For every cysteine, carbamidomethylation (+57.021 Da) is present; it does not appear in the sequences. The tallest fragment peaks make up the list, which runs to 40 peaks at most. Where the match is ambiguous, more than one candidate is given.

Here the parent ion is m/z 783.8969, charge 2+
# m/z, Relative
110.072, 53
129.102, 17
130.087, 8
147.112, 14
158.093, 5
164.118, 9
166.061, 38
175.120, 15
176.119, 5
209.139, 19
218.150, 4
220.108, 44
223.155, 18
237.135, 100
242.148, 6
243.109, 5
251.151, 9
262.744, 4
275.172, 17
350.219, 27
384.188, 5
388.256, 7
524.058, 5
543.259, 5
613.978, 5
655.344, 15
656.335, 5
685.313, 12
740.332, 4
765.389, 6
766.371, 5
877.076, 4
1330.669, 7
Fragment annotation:
- 147.112: y(1) +K
- 218.150: y(2) +A
- 275.172: y(3) +G
- 388.256: y(4) +I
- 237.135: b(2) +VH
- 350.219: b(3) +I
- 129.102: y(1)-H2O
- 130.087: y(1)-NH3
- 209.139: a(2)
- 223.155: int HI-CO
- 242.148: int IQ
- 243.109: int NQ
- 251.151: int HI
- 110.072: imm H
Call: VHIQGGQCGNQIGAK [good, 90%]
Modifications: only the fixed ones
Chemical formula: C64H107N23O21S
Mass error: +3.8 ppm
Matched intensity: 61%
Backbone bonds with an ion: 6 of 14
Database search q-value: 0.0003
Source protein: Tubulin beta-1/beta-2 chain (TUBB1, P04690)
Organism: Chlamydomonas reinhardtii
Observed mass: 1565.779 Da
Order not fixed by the main ion series: V1-H2, Q4-Q11

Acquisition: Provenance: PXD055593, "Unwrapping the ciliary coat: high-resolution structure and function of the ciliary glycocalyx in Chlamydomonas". The sample originates from Chlamydomonas reinhardtii. Digestion: trypsin. Recorded with HCD fragmentation (instrument: Q Exactive HF).